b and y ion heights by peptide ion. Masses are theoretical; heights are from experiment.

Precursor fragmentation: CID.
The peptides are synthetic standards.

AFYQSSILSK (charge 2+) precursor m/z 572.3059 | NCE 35
219.11 [18] [b2], 234.14 [18] [y2], 347.23 [45] [y3], 382.18 [13] [b3], 460.31 [17] [y4], 463.25 [92] [y8++], 510.23 [12] [b4], 536.79 [18] [y9++]
547.34 [23] [y5], 597.27 [10] [b5], 634.38 [60] [y6], 684.30 [7] [b6], 762.44 [48] [y7], 797.38 [23] [b7], 910.47 [23] [b8], 925.50 [100] [y8]
997.50 [8] [b9]

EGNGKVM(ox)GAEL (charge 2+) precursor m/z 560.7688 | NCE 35
187.07 [4] [b2], 243.62 [54] [b5++], 261.14 [28] [y2], 293.15 [4] [b6++], 301.11 [4] [b3], 332.18 [4] [y3], 358.14 [6] [b4], 366.67 [4] [b7++]
382.20 [4] [y7++], 389.20 [30] [y4], 430.70 [15] [b9++], 467.74 [19] [y9++], 486.23 [74] [b5], 495.22 [100] [b10++], 496.25 [22] [y10++], 536.24 [43] [y5]
585.30 [15] [b6], 635.31 [20] [y6], 732.33 [22] [b7], 763.40 [30] [y7], 789.36 [4] [b8], 820.42 [15] [y8], 860.39 [41] [b9], 934.47 [7] [y9]
989.44 [7] [b10]

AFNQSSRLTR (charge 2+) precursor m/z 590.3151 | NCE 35
175.12 [25] [y1], 219.11 [18] [b2], 276.17 [18] [y2], 316.70 [5] [y5++], 333.16 [11] [b3], 360.21 [7] [y6++], 389.25 [32] [y3], 424.24 [18] [y7++]
452.74 [2] [b8++], 461.21 [9] [b4], 481.26 [41] [y8++], 503.26 [9] [b9++], 545.35 [14] [y4], 548.25 [9] [b5], 554.80 [14] [y9++], 632.38 [9] [y5]
719.42 [11] [y6], 791.38 [34] [b7], 847.47 [5] [y7], 904.46 [27] [b8], 961.52 [32] [y8], 1005.51 [100] [b9]